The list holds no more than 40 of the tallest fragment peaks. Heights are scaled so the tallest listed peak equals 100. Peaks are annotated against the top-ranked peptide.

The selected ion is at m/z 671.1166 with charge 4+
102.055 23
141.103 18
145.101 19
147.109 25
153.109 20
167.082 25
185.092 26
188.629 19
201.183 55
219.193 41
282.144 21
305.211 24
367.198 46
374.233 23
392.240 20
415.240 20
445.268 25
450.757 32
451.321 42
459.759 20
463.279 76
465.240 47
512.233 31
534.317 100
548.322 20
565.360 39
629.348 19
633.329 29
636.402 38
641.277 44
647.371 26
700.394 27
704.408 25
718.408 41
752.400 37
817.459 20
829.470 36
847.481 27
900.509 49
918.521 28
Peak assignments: y3+ +NK(itraq8)A 636.402 | b1+ +(itraq8)-S 392.240 | b2+ +A 463.279 | b4+ +PS 647.371 | b6+ +VT 847.481 | b2-H2O+ 445.268 | b4-H2O+ 629.348 | b6-H2O+ 829.470 | PPS internal 282.144 | PPSTE internal 512.233 | PPSTEE internal 641.277 | imm(E) 102.055 | cleaved tag 305.211
Ranked matches: {"(itraq8)-SAPSVTLFPPSTEELNANK(itraq8)A": "85%", "other": "15%"}
Mods: an iTRAQ 8-plex tag on the N-terminus and an iTRAQ 8-plex tag on K19
Molecular formula: C105[13C]14H193N29[15N]2O38
Theoretical neutral mass: 2680.4533 Da
Mass error: -6.0 ppm
Share of listed intensity explained: 31%
Cleavages seen: 5 of 19
Specificity: one end was not made by the enzyme
Order taken from the database: P3-S4, V5-T6, L7-A17, N18-A20

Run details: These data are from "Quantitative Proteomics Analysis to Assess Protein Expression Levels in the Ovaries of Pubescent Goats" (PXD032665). The sample was obtained from Capra hircus. Recorded for this sample: strain: Anhui white goat; material: ovary; itraq mix: prepubertal and pubertal ovaries. The digest was prepared with trypsin. Instrument | Q Exactive HF.